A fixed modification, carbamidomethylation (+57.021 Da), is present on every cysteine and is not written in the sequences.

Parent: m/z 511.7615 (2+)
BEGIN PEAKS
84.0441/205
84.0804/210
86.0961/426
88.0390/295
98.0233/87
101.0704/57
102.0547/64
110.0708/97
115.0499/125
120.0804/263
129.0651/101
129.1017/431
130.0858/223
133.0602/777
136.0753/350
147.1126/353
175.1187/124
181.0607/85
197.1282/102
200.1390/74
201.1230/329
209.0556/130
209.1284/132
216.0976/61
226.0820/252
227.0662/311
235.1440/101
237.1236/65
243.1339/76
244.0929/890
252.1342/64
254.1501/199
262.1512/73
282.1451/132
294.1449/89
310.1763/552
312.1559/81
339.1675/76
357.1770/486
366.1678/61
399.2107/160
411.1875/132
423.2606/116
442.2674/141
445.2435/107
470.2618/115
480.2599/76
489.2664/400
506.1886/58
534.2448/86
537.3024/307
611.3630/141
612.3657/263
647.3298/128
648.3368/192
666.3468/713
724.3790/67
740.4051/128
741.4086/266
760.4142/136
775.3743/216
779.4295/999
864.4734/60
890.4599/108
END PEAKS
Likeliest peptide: DQIENIYK
Confidence: very high, 99%
Formula: C45H71N11O16
Precursor error: +0.4 ppm
Intensity explained: 58%
Backbone bonds with an ion: 6 of 7
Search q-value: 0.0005
Protein: Acyl-activating enzyme 16 (KIW84_052949, A0A9D5AI35)
Protein positions: 711-718
Species: Pisum sativum
Order not shown by the fragments: D1-Q2
Fragment matches: 147.11 (y1) | 310.18 (y2) | 423.26 (y3) | 537.30 (y4) | 666.35 (y5) | 779.43 (y6) | 244.09 (b2) | 357.18 (b3) | 129.10 (y1-18) | 130.09 (y1-17) | 648.34 (y5-18) | 890.46 (y7-17) | 445.24 (y7-18^2) | 226.08 (b2-18) | 227.07 (b2-17) | 339.17 (b3-18) | 88.04 (a1) | 216.10 (a2) | 243.13 (internal-IE) | 470.26 (internal-IENI) | 84.04 (imm. E-18) | 84.08 (imm. K-17) | 86.10 (imm. L/I) | 101.07 (imm. Q) | 102.05 (imm. E) | 136.08 (imm. Y)

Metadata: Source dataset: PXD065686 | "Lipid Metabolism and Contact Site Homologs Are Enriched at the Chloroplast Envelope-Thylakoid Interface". The sample was sourced from Lathyrus oleraceus. Conditions of this sample: material: chloroplast membrane fraction; extract: sucrose gradient membrane fraction, in-gel tryptic digest. Enzyme: trypsin. The instrument in this experiment was Orbitrap Eclipse.